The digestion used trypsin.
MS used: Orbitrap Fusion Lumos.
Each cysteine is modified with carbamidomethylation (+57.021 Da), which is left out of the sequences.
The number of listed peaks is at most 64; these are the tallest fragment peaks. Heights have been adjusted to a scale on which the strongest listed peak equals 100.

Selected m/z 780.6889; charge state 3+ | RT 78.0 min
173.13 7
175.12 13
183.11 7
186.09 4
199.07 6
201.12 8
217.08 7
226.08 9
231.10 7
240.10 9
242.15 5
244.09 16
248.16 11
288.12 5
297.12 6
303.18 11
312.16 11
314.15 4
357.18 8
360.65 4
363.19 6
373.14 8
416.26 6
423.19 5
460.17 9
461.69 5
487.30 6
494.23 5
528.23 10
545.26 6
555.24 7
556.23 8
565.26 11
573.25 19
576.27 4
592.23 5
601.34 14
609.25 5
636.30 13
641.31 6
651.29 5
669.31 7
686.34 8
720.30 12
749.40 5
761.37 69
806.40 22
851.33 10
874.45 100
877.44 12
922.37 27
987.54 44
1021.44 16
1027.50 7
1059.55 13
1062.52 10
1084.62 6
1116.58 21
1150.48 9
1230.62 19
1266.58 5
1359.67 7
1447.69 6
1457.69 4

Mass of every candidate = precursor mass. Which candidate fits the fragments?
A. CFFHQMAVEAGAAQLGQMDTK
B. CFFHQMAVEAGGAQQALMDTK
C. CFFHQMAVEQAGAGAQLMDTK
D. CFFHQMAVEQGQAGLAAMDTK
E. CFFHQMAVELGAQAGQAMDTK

The answer is D, CFFHQMAVEQGQAGLAAMDTK.

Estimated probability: 0.99
Fragment ions: internal AGL at 242.15; y2 at 248.16; internal QGQ at 314.15; internal VEQ at 357.18; b5^2 at 360.65; y3 at 363.19; b7^2 at 461.69; y4 at 494.23; y5 at 565.26; b4 at 592.23; y6 at 636.30; b5 at 720.30; y8 at 806.40; b6 at 851.33; y9 at 877.44; b7 at 922.37; b8 at 1021.44; y11 at 1062.52; b9 at 1150.48
Probable co-eluting peptide: LSENEIICNALQR [z=2] - y1 at 175.12; b2 at 201.12; y2 at 303.18; y3 at 416.26; y4 at 487.30; b5 at 573.25; y5 at 601.34; b6 at 686.34; y6 at 761.37; y7 at 874.45; y8 at 987.54; y9 at 1116.58; y10 at 1230.62; y11 at 1359.67